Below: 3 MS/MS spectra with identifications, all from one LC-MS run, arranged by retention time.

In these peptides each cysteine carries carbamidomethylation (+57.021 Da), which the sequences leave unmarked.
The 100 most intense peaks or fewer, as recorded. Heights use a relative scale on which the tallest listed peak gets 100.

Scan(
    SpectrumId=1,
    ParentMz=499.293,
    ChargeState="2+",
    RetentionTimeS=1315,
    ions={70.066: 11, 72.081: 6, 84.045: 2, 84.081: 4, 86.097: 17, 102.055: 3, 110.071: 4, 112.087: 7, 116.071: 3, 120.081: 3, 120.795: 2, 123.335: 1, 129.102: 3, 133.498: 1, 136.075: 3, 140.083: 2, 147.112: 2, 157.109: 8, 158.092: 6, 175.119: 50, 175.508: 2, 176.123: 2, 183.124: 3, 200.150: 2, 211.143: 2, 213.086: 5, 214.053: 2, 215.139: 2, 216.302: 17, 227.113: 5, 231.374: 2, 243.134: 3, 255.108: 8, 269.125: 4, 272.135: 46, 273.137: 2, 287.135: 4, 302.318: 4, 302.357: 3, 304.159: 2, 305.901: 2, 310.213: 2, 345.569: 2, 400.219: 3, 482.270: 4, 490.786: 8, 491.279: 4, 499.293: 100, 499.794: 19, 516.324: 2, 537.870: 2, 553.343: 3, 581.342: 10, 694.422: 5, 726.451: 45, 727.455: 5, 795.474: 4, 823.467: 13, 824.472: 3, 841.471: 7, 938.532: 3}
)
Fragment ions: 175.119 [y1 +R], 304.159 [y2 +E], 516.324 [y4 +VI], 726.451 [y6 +PL], 841.471 [y7 +D], 272.135 [b2 +RD], 482.270 [b4 +PL], 581.342 [b5 +V], 694.422 [b6 +I], 823.467 [b7 +E], 157.109 [y1-18], 158.092 [y1-17], 287.135 [y2-17], 400.219 [y3-17], 255.108 [b2-17], 553.343 [a5], 795.474 [a7], 490.786 [p-17^2+], 499.293 [p^2+], 211.143 [PL internal], 213.086 [DP internal], 215.139 [IE-28 internal], 243.134 [IE internal], 310.213 [PLV internal], 70.066 [imm(P)], 72.081 [imm(V)], 84.045 [imm(E-18)], 86.097 [imm(L/I)], 102.055 [imm(E)], 112.087 [imm(R-17)], 176.123 [y1 M+1], 273.137 [b2 M+1], 499.794 [p^2+ M+1], 727.455 [y6 M+1], 824.472 [b7 M+1]
Best candidate: RDPLVIER
Reliability: near certain
Close rivals: nothing close
Modified residues: none | Molecular formula: C43H76N14O13 | Monoisotopic mass: 996.5716 Da | Share of listed intensity explained: 84% | Bonds covered: 6 of 7 | Observed mass: 996.571 Da

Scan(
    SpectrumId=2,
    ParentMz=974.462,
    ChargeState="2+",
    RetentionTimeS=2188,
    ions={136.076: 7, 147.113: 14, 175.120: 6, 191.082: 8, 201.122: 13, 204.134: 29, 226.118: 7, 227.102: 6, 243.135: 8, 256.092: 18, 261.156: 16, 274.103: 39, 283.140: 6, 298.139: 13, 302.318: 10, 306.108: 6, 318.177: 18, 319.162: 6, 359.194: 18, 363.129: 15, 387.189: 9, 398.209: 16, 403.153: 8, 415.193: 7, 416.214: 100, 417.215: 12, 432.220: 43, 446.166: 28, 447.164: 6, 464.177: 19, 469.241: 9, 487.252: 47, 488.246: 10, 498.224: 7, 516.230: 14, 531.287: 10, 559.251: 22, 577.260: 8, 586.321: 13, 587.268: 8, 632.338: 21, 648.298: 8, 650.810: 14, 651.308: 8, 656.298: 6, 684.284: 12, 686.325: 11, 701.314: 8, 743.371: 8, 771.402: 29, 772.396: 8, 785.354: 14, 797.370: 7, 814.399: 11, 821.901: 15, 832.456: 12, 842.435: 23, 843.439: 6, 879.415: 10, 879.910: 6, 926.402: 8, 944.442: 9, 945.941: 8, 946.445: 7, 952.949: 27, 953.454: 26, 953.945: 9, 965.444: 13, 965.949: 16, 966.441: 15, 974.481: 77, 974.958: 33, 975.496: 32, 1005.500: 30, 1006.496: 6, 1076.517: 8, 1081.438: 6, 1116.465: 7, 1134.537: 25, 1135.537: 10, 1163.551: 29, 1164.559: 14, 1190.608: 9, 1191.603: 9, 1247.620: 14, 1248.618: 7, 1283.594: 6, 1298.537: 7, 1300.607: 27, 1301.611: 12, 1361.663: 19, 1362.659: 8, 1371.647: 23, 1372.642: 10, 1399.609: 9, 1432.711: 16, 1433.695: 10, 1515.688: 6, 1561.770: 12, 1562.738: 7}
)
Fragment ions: 147.113 [y1 +K], 204.134 [y2 +G], 319.162 [y3 +D], 416.214 [y4 +P], 487.252 [y5 +A], 586.321 [y6 +V], 771.402 [y8 +GQ], 842.435 [y9 +A], 1005.500 [y10 +Y], 1134.537 [y11 +E], 1247.620 [y12 +L], 1361.663 [y13 +N], 1432.711 [y14 +A], 1561.770 [y15 +E], 274.103 [b3 +ASD], 387.189 [b4 +I], 516.230 [b5 +E], 587.268 [b6 +A], 701.314 [b7 +N], 814.399 [b8 +L], 398.209 [y4-18], 469.241 [y5-18], 256.092 [b3-18], 498.224 [b5-18], 684.284 [b7-17], 797.370 [b8-17], 926.402 [b9-17], 1515.688 [b15-17], 359.194 [a4], 243.135 [IE internal], 136.076 [imm(Y)], 417.215 [y4 M+1], 843.439 [y9 M+1], 1006.496 [y10 M+1], 1135.537 [y11 M+1], 1248.618 [y12 M+1], 1362.659 [y13 M+1]
Best candidate: ASDIEANLEYAGQVAPDGK
Reliability: very likely
Close rivals: nothing close
Modified residues: none | Molecular formula: C83H130N22O32 | Monoisotopic mass: 1946.9222 Da | Share of listed intensity explained: 41% | Bonds covered: 15 of 18 | Observed mass: 1946.909 Da

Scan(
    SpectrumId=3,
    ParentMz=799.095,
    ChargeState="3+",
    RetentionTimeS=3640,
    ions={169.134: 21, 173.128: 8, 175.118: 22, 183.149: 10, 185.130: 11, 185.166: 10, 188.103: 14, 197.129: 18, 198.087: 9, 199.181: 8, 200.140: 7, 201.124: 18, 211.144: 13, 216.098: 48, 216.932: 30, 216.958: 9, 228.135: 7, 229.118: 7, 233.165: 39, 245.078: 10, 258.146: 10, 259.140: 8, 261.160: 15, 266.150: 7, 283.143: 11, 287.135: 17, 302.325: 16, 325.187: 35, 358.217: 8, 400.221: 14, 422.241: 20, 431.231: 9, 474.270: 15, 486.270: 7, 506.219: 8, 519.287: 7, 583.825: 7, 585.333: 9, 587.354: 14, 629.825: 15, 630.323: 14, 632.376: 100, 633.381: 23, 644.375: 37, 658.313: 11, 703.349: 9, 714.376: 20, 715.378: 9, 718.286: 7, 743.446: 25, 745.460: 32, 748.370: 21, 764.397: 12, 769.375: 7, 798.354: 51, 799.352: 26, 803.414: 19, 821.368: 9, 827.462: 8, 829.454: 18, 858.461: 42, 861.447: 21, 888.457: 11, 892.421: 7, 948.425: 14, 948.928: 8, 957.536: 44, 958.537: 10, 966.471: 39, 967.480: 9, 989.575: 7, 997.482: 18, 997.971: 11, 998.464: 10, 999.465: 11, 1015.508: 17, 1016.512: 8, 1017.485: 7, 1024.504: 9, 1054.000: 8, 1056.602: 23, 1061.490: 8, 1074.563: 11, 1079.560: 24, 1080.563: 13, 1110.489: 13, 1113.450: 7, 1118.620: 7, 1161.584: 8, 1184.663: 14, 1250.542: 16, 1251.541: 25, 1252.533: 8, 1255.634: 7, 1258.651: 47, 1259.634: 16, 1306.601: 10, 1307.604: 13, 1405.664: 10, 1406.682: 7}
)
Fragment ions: 175.118 [y1 +R], 474.270 [y4 +GLE], 587.354 [y5 +I], 644.375 [y6 +G], 743.446 [y7 +V], 858.461 [y8 +D], 957.536 [y9 +V], 1056.602 [y10 +V], 1184.663 [y11 +Q], 1015.508 [b10], 287.135 [y2-17], 400.221 [y3-17], 583.825 [y11-18^2+], 658.313 [b7-18], 997.482 [b10-18], 228.135 [GIG internal], 325.187 [PVQ internal], 958.537 [y9 M+1], 1016.512 [b10 M+1]
Best candidate: AFADGTIEPLPVQVVDVGIGLER
Reliability: very likely
Close rivals: nothing close
Modified residues: none | Molecular formula: C108H175N27O34 | Monoisotopic mass: 2394.2795 Da | Share of listed intensity explained: 23% | Bonds covered: 10 of 22 | Observed mass: 2394.263 Da

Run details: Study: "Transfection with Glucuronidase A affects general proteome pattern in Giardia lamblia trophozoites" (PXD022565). Biological source: Giardia duodenalis assemblage B. Sample conditions: strain: WBC6; material: trophozoites; genotype: wild type (untransfected); medium: modified TYI-S-33. Protein digestion was performed with trypsin. Note that the data were acquired on Q Exactive HF with HCD fragmentation.